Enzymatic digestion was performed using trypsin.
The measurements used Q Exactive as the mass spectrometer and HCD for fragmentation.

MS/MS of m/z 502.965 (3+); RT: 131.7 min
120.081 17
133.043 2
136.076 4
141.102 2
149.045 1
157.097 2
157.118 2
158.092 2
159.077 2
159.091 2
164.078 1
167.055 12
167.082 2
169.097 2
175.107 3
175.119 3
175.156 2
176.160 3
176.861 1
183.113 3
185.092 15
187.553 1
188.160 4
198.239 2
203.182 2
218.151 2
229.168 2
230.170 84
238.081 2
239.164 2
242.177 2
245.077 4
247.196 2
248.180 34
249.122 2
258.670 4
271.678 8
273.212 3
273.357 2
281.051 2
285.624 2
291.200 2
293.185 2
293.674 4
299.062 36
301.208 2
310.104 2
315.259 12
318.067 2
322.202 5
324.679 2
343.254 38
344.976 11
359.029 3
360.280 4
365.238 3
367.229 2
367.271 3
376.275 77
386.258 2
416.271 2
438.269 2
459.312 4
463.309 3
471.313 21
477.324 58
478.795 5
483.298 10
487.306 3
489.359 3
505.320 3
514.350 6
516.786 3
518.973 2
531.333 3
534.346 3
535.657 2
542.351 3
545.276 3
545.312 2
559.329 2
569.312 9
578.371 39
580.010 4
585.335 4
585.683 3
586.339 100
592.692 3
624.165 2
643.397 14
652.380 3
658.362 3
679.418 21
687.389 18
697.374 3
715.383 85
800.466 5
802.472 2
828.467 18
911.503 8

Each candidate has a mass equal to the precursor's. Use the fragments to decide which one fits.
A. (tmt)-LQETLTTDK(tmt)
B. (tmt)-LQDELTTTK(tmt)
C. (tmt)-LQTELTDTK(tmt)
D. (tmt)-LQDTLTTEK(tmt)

B, (tmt)-LQDELTTTK(tmt). The counts of b and y ions that match are 3 for A, 10 for B, 5 for C and 7 for D.

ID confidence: confident
Peak identities:
376.275 y1
477.324 y2
239.164 y2^2
578.371 y3
679.418 y4
343.254 b1
471.313 b2
586.339 b3
715.383 b4
828.467 b5
459.312 y2-H2O
569.312 b3-NH3
697.374 b4-H2O
911.503 b6-H2O
315.259 a1
687.389 a4
800.466 a5
245.077 int DE
230.170 whole tag